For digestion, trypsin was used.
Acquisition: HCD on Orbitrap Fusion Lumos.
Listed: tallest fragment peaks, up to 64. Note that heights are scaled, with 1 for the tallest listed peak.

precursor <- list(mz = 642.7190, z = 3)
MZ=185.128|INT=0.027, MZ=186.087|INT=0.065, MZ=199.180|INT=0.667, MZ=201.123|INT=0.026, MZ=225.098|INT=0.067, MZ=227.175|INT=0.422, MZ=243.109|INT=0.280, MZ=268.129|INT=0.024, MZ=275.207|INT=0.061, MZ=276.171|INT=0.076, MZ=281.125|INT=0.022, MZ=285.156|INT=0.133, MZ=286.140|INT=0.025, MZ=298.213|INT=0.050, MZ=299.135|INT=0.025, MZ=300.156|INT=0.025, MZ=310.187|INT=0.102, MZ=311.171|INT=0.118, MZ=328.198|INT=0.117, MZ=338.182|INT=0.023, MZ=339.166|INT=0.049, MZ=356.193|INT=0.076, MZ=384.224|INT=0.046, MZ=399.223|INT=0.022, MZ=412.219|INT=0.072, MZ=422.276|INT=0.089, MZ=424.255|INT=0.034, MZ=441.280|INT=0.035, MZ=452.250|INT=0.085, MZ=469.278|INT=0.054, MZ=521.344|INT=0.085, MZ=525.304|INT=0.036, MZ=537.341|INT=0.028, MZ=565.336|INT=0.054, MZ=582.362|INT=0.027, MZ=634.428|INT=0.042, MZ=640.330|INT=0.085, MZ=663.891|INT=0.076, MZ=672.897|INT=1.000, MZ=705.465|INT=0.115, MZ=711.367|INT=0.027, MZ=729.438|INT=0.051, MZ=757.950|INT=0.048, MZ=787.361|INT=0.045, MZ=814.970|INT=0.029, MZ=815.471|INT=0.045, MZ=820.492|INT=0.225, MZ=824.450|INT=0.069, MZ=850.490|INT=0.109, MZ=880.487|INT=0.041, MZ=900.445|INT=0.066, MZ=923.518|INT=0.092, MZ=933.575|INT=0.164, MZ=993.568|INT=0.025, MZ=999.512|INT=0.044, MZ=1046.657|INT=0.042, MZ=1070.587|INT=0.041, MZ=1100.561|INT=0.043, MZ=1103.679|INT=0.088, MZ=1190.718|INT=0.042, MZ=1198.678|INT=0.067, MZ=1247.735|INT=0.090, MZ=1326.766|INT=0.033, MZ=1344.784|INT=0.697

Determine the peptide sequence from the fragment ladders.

Precursor record: m/z 642.7190 | charge 3+ | neutral mass 1925.135 Da.

y ions: C-terminus first, starting mass water plus a proton (19.018):
y2 275.207: +256.189 = a mass that would fit K + K
y3 422.276: +147.069 = F
y4 521.344: +99.068 = V
y5 634.428: +113.084 = L/I
y6 705.465: +71.037 = A
y7 820.492: +115.027 = D
y8 933.575: +113.083 = L/I
y9 1046.657: +113.082 = L/I
y10 1103.679: +57.022 = G
y11 1190.718: +87.039 = S
y12 1247.735: +57.017 = G
y13 1344.784: +97.049 = P
From the final y ion to the whole peptide (MH+): 581.36 = a gap (residues unknown)

We read the b series from the N-terminus, starting from a proton (1.007):
b2 227.175: +226.168 = a mass that would fit L/I + L/I
b3 298.213: +71.038 = A
b5 469.278: +171.065 = a gap that fits G + N (order open)
b6 582.362: +113.084 = L/I
b 880.487: +298.125 = a gap (residues unknown)
b 993.568: +113.081 = L/I

Result: [226.168]A[171.065]LPGSGLLDALVF[256.189], incomplete where a mass is shown. Each L may be isoleucine.

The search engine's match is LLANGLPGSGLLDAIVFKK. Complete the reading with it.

226.168: LL, 226.168 by calculation
171.065: NG, 171.064 by calculation
256.189: KK, 256.190 by calculation
Calculated mass 1925.135 Da; observed 1925.135 Da.

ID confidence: 99%
Assigned peaks: y13²⁺ (672.897), y13 (1344.784), a2 (199.180), b2 (227.175), internal ANG (243.109), y7 (820.492), y8 (933.575), internal NGL (285.156), y6 (705.465), y17²⁺ (850.490), y12 (1247.735), y3 (422.276), y10 (1103.679), b5-NH3 (452.250), y4 (521.344), internal FK (276.171), y13-H2O²⁺ (663.891), internal LANG (356.193), internal PGSGL (412.219), internal AN (186.087), y2 (275.207), b6-NH3 (565.336), b5 (469.278), y14²⁺ (729.438), b3 (298.213), y15²⁺ (757.950), y16²⁺ isotope (815.471), y5 (634.428), y11 (1190.718), y9 (1046.657), b10 (880.487), internal PGSGLL (525.304), a5 (441.280), y13-H2O (1326.766), y16²⁺ (814.970), b6 (582.362), internal LA (185.128), b11 (993.568), internal LDA (300.156), internal PGSG (299.135), internal GLLD (399.223)